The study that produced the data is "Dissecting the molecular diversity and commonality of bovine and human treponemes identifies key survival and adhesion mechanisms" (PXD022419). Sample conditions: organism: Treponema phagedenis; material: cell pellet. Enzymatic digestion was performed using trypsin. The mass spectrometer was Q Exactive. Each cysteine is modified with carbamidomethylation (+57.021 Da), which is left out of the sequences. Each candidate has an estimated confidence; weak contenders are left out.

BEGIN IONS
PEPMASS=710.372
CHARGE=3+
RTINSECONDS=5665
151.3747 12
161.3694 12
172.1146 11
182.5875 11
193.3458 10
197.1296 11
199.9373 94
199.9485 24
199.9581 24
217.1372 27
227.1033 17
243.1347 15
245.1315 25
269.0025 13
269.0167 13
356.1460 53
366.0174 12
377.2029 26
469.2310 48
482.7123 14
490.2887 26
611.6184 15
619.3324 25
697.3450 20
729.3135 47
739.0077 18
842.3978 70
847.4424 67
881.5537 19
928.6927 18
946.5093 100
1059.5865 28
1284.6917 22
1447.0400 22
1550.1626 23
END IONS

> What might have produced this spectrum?
MLEPEEIVELVDLELTEK
ID confidence: firm

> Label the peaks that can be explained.
377.2029	y3
490.2887	y4
619.3324	y5
847.4424	y7
946.5093	y8
1059.5865	y9
245.1315	b2
729.3135	b6
842.3978	b7
217.1372	a2
227.1033	int EP
243.1347	int LE
356.1460	int EPE
469.2310	int LEPE
697.3450	int PEEIVE

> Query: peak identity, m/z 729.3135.
At m/z 729.3135 the ion is b6, which denotes the first 6 residues (MLEPEE), charge 1+.